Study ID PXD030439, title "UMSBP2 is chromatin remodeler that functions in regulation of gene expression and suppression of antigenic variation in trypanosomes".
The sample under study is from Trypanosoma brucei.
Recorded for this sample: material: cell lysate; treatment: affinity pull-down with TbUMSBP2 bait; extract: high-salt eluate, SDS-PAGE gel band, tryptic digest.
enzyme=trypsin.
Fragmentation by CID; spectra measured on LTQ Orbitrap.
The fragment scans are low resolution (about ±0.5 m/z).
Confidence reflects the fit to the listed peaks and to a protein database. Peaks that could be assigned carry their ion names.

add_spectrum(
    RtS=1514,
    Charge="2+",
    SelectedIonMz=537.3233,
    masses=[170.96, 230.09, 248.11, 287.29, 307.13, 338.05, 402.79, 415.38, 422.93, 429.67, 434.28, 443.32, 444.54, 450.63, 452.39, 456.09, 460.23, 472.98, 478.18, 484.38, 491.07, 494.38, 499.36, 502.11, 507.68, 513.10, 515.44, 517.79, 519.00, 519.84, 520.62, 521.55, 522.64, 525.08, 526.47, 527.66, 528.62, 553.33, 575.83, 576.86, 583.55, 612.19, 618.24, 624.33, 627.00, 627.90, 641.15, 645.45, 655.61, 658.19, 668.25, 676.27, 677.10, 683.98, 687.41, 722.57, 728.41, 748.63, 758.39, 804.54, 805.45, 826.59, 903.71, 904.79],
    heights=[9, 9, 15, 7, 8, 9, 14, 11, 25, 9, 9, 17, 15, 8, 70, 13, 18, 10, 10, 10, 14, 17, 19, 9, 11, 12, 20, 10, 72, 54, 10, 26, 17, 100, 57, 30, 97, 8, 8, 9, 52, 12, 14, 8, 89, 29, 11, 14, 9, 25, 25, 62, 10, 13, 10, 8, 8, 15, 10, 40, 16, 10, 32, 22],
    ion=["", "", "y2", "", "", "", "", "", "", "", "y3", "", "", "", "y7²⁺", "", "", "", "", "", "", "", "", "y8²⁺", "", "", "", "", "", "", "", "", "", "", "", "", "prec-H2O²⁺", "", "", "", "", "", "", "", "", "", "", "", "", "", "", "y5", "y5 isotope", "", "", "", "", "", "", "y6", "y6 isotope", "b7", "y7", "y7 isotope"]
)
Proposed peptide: AVVKELWTK - very strong, 99%
Mods: none | Cleavages seen: 6 of 8 | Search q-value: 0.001 | Protein's organism: Trypanosoma brucei